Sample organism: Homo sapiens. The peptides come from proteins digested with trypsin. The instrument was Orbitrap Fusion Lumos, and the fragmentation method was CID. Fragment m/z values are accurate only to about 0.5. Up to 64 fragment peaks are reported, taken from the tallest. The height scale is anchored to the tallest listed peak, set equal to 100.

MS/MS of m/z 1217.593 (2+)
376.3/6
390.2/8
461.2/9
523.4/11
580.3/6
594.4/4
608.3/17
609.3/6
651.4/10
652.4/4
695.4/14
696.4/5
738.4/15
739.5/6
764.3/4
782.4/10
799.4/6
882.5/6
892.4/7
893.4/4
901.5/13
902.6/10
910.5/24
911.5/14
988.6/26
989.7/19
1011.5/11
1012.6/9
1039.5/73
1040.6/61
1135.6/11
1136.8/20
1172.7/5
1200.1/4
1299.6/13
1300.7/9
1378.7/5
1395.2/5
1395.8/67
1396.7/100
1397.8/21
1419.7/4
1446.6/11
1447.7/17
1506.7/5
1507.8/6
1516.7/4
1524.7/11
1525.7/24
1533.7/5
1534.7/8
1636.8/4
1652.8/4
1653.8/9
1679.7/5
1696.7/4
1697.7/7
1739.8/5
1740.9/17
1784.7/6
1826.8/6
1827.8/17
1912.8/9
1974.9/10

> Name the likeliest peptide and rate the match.
[TMT6plex]-C[Carbamidomethyl]AFSSQEPYFSYSGAFK[TMT6plex], very high

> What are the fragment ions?
ion	m/z
y1	376.3
y2	523.4
y3	594.4
y4	651.4
y5	738.4
y6	901.5
y7	988.6
y8	1135.6
y10	1395.8
y11	1524.7
y12	1652.8
y13	1739.8
y14	1826.8
b1	390.2
b2	461.2
b3	608.3
b4	695.4
b5	782.4
b6	910.5
b7	1039.5
b9	1299.6
b10	1446.6
b11	1533.7
b12	1696.7
y10-NH3	1378.7
y11-H2O	1506.7
y11-NH3	1507.8
b5-H2O	764.3
b6-H2O	892.4
b11-NH3	1516.7
b12-NH3	1679.7
a3	580.3
a6	882.5
a7	1011.5
b3 13C	609.3
y4 13C	652.4
b4 13C	696.4
y5 13C	739.5
b6 13C	911.5
y7 13C	989.7
b7 13C	1040.6
b9 13C	1300.7

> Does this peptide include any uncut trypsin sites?
Count: 0.

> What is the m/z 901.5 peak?
m/z: 901.5 | Ion: y6 | Description: the last 6 residues (YSGAFK), charge 1+

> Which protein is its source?
Lactotransferrin (LTF, P02788), residues 200 to 216.

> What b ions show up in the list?
b1, b2, b3, b4, b5, b6, b7, b9, b10, b11 and b12.